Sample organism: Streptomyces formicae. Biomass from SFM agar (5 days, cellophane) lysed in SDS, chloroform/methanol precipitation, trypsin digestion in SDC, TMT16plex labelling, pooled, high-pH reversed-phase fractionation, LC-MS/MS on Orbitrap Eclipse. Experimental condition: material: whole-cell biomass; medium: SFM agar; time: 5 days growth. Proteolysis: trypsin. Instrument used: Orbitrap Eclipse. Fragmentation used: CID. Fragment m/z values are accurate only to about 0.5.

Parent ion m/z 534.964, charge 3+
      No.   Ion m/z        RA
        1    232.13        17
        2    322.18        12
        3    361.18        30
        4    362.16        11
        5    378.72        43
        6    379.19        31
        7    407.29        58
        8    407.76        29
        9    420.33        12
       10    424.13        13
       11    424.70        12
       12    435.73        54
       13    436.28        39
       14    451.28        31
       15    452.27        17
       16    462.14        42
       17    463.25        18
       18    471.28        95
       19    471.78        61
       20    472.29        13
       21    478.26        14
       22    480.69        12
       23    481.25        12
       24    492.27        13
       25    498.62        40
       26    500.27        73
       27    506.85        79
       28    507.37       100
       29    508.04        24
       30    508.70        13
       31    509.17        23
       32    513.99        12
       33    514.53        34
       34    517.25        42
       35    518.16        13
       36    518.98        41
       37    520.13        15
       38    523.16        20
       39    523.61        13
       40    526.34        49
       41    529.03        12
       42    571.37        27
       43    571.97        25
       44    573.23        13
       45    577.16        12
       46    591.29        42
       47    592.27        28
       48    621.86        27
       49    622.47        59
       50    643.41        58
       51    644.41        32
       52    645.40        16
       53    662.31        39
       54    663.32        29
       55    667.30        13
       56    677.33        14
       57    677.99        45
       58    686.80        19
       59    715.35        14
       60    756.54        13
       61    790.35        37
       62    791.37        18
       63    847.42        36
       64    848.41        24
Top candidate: (tmtpro)-PAAVLGGAAETEGR
Confidence: almost certain
Theoretical neutral mass: 1601.8698 Da | Explained intensity: 42% | Bond coverage: 9 of 13 | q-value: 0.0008 | Organism: Streptomyces formicae
Fragment annotation:
- y2, 232.13
- y3, 361.18
- y4, 462.14
- y5, 591.29
- y6, 662.31
- y8, 790.35
- y9, 847.42
- y9^2+, 424.13
- y10^2+, 480.69
- b4, 643.41
- b5, 756.54
- b7^2+, 435.73
- b8^2+, 471.28
- b9^2+, 506.85
- b10^2+, 571.37
- b11^2+, 621.86
- y5-H2O, 573.23
- b3-H2O, 526.34
- b12-H2O^2+, 677.33
- b13^2+ or y7-H2O, 715.35
- precursor-H2O^3+, 529.03
- y4 M+1, 463.25
- b4 M+1, 644.41
- y8 M+1, 791.37
- y9 M+1, 848.41